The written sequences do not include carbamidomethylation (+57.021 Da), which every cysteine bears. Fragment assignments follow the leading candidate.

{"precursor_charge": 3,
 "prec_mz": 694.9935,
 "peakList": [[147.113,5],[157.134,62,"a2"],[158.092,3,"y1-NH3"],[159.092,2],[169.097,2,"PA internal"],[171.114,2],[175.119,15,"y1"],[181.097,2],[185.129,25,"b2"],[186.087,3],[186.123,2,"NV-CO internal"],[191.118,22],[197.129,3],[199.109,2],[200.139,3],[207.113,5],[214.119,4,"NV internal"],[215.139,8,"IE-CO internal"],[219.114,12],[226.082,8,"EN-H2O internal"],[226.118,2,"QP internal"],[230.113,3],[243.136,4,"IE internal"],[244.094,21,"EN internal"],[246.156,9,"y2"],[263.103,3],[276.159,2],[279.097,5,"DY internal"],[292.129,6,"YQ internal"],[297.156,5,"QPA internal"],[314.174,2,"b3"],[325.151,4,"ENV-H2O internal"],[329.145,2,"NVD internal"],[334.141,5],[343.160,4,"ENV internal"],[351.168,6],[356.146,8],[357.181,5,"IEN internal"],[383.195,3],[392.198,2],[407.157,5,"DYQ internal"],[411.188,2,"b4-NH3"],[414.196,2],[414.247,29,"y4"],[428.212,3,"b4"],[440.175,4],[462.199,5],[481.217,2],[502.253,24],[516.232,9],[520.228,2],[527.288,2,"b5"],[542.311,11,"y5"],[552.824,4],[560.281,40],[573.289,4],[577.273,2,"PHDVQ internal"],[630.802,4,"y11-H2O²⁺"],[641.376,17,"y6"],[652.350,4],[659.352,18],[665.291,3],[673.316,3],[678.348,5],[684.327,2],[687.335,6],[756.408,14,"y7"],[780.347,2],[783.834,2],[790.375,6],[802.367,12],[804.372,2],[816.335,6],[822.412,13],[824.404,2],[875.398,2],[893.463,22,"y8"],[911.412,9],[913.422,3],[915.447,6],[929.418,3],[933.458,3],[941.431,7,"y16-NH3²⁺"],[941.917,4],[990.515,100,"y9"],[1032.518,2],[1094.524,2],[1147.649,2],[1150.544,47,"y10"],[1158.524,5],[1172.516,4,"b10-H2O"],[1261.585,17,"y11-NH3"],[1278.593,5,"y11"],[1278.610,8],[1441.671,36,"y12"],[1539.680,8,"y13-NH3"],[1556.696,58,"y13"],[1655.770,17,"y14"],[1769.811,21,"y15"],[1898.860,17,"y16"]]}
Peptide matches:
1. AIENVDYQCPHDVQPAAR, probability 99%
Modifications: only the fixed ones
Bond coverage: 15 of 17
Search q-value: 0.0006
Taxon: Enterobacter cloacae
Observed mass: 2081.959 Da
Residues whose order the peaks leave open: A1-I2, P15-A16

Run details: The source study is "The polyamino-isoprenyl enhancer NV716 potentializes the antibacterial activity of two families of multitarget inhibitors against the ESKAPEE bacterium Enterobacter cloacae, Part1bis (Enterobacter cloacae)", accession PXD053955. The sample was obtained from Enterobacter cloacae. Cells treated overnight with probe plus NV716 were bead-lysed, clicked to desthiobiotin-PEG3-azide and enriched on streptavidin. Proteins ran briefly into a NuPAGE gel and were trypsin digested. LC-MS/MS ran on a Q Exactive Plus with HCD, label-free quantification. Conditions of this sample: strain: ATCC 23355; material: cell lysate; extract: streptavidin enrichment of click-labelled proteins. Digestion of the proteins employed trypsin. For these measurements the instrument was Q Exactive Plus. Note that fragments of known charge are reported as if singly charged.